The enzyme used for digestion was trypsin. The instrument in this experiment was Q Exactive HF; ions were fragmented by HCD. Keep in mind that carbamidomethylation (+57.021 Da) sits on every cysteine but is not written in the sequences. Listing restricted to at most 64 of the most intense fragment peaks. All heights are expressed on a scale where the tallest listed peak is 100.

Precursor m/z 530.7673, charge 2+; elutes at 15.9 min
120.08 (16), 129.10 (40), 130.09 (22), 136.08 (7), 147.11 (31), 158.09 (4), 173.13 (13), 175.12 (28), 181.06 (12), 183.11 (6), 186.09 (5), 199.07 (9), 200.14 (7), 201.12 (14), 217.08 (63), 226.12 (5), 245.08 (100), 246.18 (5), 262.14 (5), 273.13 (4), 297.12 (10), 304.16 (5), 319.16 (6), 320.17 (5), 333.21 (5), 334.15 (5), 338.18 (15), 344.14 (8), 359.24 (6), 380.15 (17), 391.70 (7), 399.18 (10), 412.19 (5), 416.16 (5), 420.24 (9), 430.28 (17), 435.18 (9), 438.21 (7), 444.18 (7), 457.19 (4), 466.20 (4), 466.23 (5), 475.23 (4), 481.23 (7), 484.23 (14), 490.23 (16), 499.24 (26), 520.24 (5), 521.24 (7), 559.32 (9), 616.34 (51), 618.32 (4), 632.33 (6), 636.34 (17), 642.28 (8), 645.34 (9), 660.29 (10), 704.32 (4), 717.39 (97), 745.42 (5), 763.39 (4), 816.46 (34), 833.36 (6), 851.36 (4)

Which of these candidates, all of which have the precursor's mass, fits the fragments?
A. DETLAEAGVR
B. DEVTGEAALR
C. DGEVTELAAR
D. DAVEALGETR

Candidate B.

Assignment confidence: very high, 99%
What each peak is: 175.12 (y1) | 359.24 (y3) | 430.28 (y4) | 559.32 (y5) | 616.34 (y6) | 717.39 (y7) | 816.46 (y8) | 245.08 (b2) | 344.14 (b3) | 158.09 (y1-NH3) | 217.08 (a2) | 173.13 (internal-VT-CO) | 183.11 (internal-VT-H2O) | 201.12 (internal-VT)